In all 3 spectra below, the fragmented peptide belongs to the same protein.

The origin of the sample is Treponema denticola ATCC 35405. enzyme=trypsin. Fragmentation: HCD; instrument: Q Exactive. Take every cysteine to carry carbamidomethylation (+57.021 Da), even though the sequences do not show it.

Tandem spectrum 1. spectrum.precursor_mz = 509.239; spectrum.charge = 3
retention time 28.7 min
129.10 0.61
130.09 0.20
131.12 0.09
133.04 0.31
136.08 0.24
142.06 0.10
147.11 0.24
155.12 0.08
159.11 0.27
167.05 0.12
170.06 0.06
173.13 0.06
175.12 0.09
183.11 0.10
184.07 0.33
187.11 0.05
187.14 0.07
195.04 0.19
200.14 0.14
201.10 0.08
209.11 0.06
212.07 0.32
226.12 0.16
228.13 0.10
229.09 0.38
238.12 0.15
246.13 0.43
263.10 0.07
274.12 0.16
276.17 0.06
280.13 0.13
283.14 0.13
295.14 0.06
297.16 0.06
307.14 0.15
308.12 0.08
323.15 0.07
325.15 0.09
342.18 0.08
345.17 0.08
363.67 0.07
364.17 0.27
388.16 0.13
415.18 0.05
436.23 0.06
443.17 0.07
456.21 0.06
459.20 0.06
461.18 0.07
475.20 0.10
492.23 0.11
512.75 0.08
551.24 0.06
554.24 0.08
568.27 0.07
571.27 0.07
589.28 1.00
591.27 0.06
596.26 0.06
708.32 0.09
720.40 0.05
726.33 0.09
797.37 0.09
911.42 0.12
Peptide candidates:
1. NNICLNAHPQGCK (0.99)
Ion assignments: y1-18 at 129.10, y1-17 at 130.09, Imm-C(cam) at 133.04, y1 at 147.11, a2 at 201.10, b2-17 at 212.07, b2 at 229.09, int(PQG) at 283.14, y5(2+) at 295.14, y2 at 307.14, int(NAH) at 323.15, b3-17 at 325.15, b3 at 342.18, y6(2+) at 363.67, y3 at 364.17, int(NIC) at 388.16, int(LNAH) at 436.23, int(PQGC) at 443.17, y8(2+) at 456.21, int(CLNA) at 459.20, y4-17 at 475.20, y4 at 492.23, y9(2+) at 512.75, y5 at 589.28, y6 at 726.33, y7 at 797.37, y8 at 911.42

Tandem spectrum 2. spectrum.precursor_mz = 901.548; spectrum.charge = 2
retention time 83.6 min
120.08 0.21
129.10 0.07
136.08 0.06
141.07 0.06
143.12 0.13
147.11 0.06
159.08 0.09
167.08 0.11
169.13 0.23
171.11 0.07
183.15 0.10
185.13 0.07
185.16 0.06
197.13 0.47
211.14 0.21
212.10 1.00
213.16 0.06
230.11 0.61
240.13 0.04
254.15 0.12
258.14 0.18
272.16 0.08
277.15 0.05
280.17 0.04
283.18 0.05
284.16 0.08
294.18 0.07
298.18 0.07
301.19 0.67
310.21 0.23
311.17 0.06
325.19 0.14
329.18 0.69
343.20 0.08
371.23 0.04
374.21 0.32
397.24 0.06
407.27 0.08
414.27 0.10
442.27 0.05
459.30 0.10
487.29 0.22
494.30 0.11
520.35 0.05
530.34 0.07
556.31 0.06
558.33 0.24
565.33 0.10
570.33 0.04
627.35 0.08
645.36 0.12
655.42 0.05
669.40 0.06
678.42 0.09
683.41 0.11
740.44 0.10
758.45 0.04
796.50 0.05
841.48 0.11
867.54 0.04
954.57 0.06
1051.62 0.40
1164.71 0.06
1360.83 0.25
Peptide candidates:
1. ASAVIPVIPLYLASLFK (0.99)
Ion assignments: Imm-F at 120.08, y1-18 at 129.10, Imm-Y at 136.08, b2-18 at 141.07, int(AV-28) at 143.12, y1 at 147.11, b2 at 159.08, int(PV-28) at 169.13, int(AV) at 171.11, int(IP-28) at 183.15, int(LA) at 185.13, int(VI-28) at 185.16, int(PV) at 197.13, int(IP) at 211.14, b3-18 at 212.10, int(VI) at 213.16, b3 at 230.11, int(SAV-18) at 240.13, int(LAS-18) at 254.15, int(SAV) at 258.14, int(LAS) at 272.16, y2-17 at 277.15, y2 at 294.18, a4 at 301.19, int(VIP) at 310.21, b4-18 at 311.17, b4 at 329.18, int(SAVI) at 371.23, int(PLY) at 374.21, y3 at 407.27, a5 at 414.27, b5 at 442.27, int(IPLY) at 487.29, y4 at 494.30, int(PVIPL) at 520.35, int(PLYLA) at 558.33, y5 at 565.33, int(PLYLAS) at 645.36, y6 at 678.42, int(PVIPLY) at 683.41, y7 at 841.48, y8 at 954.57, y9 at 1051.62, y10 at 1164.71, y12 at 1360.83

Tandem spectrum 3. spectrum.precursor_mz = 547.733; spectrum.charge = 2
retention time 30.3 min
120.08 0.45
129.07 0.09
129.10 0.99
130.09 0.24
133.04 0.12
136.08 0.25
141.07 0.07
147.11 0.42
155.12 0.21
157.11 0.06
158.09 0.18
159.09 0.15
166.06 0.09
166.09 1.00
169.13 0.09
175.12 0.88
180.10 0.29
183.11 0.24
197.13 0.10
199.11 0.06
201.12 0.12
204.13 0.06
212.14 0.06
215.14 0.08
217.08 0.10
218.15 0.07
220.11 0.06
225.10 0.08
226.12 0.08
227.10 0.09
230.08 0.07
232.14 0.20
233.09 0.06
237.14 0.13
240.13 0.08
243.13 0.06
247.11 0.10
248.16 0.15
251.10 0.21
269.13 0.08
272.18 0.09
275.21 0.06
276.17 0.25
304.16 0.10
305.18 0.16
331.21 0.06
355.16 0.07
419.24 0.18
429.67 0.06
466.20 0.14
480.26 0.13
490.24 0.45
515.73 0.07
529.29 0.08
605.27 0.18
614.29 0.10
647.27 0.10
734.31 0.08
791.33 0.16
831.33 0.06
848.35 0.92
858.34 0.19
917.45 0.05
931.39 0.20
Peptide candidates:
1. VM[Oxidation]GGEDWER (0.99)
Ion assignments: y1-18 at 157.11, y1-17 at 158.09, Imm-W at 159.09, y1 at 175.12, b2-64 at 183.11, b3-64 at 240.13, b2 at 247.11, y2 at 304.16, y3 at 490.24, precursor-64(2+) at 515.73, y4 at 605.27, y5 at 734.31, y6 at 791.33, y7-17 at 831.33, y7 at 848.35, y8-64 at 931.39

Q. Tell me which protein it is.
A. Trans-2-enoyl-CoA reductase [NADH] (fabV, Q73Q47).

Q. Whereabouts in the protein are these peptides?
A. NNICLNAHPQGCK (9-21), VMGGEDWER (200-208), ASAVIPVIPLYLASLFK (280-296).

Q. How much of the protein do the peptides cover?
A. The protein has 397 residues and they cover 39 of them (10%).